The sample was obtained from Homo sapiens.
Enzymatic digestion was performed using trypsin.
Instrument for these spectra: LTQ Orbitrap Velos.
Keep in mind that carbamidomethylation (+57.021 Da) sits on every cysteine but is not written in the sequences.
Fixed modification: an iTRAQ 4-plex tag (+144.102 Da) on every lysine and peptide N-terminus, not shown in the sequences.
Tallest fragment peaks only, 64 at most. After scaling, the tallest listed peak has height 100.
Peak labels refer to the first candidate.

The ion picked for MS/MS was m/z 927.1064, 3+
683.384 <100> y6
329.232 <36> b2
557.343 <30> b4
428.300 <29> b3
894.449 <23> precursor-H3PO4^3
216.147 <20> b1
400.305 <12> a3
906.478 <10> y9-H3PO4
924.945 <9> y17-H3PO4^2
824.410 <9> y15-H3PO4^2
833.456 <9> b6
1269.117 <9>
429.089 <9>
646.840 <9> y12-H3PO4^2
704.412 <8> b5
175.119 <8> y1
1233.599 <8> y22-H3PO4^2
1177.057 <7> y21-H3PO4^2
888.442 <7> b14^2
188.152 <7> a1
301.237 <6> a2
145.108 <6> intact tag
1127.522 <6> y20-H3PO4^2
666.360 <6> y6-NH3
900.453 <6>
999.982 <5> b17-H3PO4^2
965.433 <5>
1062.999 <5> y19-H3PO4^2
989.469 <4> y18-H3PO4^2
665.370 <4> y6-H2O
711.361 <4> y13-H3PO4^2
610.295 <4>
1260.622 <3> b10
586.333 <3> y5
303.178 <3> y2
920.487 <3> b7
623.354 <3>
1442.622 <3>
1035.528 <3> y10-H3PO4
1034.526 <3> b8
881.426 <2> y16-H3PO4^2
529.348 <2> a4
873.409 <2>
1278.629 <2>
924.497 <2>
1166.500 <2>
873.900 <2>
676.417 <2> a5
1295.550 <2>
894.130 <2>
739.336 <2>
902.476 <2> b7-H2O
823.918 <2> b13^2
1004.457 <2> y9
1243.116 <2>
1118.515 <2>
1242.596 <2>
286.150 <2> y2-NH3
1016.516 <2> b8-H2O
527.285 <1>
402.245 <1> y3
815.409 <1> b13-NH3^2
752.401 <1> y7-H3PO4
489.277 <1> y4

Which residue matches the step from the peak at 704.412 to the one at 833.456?
A residue mass of 129.043, that of glutamate (E), matches the observed gap of 129.044.

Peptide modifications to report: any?
Yes. Present: phosphorylation on S17.

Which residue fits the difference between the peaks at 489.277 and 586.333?
The two peaks differ by 97.056; this matches proline (P), residue mass 97.053.

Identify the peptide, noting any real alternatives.
- ALVEFESNPEETREPGS[Phospho]PPSVQR 99%

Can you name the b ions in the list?
b1, b2, b3, b4, b5, b6, b7, b8, b10, b13 and b14.

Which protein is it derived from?
Coiled-coil domain-containing protein 86 (CCDC86, Q9H6F5), residues 31 to 53.

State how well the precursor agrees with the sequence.
Calculation gives m/z 927.1067, hence an error of -0.4 ppm.

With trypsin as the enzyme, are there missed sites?
1 missed, following R13.